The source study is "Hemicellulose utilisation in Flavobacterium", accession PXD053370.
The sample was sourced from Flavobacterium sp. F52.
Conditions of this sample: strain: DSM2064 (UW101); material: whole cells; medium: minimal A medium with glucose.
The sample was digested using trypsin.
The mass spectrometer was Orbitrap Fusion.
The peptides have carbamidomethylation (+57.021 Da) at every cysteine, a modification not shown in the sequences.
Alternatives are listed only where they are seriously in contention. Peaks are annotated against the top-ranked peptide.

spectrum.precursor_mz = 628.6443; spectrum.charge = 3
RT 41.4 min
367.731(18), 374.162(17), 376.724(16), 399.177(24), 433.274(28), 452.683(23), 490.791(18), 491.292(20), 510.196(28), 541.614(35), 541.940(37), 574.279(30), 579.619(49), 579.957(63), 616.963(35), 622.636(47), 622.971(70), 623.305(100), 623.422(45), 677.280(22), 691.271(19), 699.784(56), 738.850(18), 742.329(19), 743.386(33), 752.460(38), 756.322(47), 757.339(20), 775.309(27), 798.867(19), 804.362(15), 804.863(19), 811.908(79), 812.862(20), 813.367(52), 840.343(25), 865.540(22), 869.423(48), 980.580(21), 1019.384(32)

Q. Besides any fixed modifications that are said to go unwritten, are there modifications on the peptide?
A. No, none.

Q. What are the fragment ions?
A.
- 623.422: y5
- 752.460: y6
- 865.540: y7
- 433.274: y7²⁺
- 980.580: y8
- 490.791: y8²⁺
- 743.386: y12²⁺
- 811.908: y13²⁺
- 579.619: y14³⁺
- 399.177: b3
- 775.309: b6
- 452.683: b7²⁺
- 1019.384: b8
- 510.196: b8²⁺
- 699.784: b11²⁺
- 756.322: b12²⁺
- 812.862: b13²⁺
- 869.423: b14²⁺
- 367.731: y6-H2O²⁺
- 691.271: b11-NH3²⁺
- 804.362: b13-NH3²⁺
- 622.636: precursor-H2O³⁺
- 622.971: precursor-NH3³⁺
- 491.292: y8²⁺+i
- 579.957: y14³⁺+i
- 623.305: precursor-NH3³⁺+i
- 804.863: b13-NH3²⁺+i

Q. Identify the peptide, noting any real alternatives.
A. FNHNDFEDLEHLILK, probability 99%